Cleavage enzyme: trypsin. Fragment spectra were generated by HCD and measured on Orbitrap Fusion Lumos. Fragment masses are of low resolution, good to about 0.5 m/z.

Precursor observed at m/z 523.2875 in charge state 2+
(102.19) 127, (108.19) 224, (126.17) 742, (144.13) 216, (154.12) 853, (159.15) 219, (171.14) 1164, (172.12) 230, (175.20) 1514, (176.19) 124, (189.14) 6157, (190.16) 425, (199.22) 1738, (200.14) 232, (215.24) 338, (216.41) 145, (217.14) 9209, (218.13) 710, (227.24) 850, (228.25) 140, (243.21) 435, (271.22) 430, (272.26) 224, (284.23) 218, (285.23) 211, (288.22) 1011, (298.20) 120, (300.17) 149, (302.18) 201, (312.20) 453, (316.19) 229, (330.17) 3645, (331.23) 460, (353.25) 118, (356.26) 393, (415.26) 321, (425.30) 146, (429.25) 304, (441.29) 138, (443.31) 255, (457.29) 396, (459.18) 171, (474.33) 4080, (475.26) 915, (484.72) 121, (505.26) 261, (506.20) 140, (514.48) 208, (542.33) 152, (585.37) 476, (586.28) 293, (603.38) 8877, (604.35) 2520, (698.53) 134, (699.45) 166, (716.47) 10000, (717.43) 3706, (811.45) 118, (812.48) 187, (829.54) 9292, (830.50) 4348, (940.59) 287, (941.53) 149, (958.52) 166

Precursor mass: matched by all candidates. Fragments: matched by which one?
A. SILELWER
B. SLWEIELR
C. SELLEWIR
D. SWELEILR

C. How many b and y ions does each candidate match? 5 for A, 4 for B, 12 for C and 3 for D.

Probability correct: 99%
Peak assignments: 175.20 -> y1 | 288.22 -> y2 | 474.33 -> y3 | 603.38 -> y4 | 716.47 -> y5 | 829.54 -> y6 | 217.14 -> b2 | 330.17 -> b3 | 443.31 -> b4 | 271.22 -> y2-NH3 | 457.29 -> y3-NH3 | 585.37 -> y4-H2O | 940.59 -> y7-H2O | 199.22 -> b2-H2O | 312.20 -> b3-H2O | 425.30 -> b4-H2O | 189.14 -> a2 | 514.48 -> precursor-H2O++ | 159.15 -> immonium W | 475.26 -> y3 isotope | 604.35 -> y4 isotope | 717.43 -> y5 isotope | 830.50 -> y6 isotope